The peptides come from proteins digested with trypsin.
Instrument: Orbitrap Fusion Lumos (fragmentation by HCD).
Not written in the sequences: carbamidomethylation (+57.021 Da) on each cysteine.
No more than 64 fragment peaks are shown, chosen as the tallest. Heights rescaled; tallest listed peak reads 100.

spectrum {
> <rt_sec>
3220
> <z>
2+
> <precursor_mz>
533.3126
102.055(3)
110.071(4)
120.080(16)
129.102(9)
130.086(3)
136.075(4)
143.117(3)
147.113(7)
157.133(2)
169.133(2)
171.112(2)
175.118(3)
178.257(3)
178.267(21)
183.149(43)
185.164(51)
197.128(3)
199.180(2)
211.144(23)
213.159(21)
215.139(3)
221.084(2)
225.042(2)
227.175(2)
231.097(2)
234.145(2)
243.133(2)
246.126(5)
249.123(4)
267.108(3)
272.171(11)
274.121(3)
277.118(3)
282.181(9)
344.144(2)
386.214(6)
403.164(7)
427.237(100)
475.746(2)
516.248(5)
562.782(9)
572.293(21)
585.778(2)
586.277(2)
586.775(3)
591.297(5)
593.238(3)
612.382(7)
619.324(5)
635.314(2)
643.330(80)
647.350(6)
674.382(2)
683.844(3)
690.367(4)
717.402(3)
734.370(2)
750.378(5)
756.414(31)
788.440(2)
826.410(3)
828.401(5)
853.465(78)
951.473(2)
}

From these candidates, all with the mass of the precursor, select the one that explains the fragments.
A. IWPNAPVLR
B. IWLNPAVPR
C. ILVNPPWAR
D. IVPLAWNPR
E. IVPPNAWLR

Select D (IVPLAWNPR). Matched ions (b and y): 1 for A, 2 for B, 2 for C, 9 for D and 5 for E.

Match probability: 0.99
Peak assignments:
427.24  y7++
643.33  y5
853.47  y7
185.16  a2
183.15  int PL-CO
756.41  y6
211.14  int PL
213.16  b2
572.29  y4
272.17  y2
282.18  int PLA
386.21  y3
175.12  y1
197.13  int VP
169.13  int VP-CO